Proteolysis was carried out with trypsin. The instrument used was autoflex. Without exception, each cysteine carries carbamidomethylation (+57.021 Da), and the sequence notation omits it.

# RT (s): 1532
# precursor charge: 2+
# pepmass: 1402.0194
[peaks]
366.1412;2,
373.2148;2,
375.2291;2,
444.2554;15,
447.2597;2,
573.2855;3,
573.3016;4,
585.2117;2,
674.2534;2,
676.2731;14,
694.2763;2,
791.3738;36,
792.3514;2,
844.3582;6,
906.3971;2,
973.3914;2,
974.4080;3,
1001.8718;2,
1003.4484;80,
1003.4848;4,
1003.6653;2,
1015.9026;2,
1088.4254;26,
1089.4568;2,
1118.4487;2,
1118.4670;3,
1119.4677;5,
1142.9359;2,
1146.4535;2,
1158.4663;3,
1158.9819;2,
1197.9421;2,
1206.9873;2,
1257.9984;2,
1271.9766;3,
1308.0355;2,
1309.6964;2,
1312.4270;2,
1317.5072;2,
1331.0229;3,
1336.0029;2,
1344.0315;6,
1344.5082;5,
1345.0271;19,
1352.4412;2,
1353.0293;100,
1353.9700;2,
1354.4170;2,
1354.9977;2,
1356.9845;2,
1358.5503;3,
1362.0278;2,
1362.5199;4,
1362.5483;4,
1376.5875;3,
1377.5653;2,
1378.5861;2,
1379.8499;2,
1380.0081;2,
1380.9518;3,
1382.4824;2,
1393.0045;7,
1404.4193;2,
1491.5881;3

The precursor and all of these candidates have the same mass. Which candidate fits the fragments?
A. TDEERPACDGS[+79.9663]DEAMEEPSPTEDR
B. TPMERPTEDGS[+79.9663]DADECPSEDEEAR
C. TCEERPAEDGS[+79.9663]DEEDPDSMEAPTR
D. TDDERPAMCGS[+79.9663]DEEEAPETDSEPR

C, TCEERPAEDGS[+79.9663]DEEDPDSMEAPTR. Counting the matched b and y ions gives 0 for A, 0 for B, 14 for C and 0 for D.

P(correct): 99%
What each peak is: y3 (373.2148), y4 (444.2554), y5 (573.3016), b5 (676.2731), y7 (791.3738), b7 (844.3582), y8 (906.3971), b8 (973.3914), y9 (1003.4484), b9 (1088.4254), y10 (1118.4670), y21-H2O++ (1197.9421), b11 (1312.4270), precursor-H3PO4++ (1353.0293), y12-H2O (1358.5503), y12 (1376.5875), precursor-H2O++ (1393.0045), y13 (1491.5881)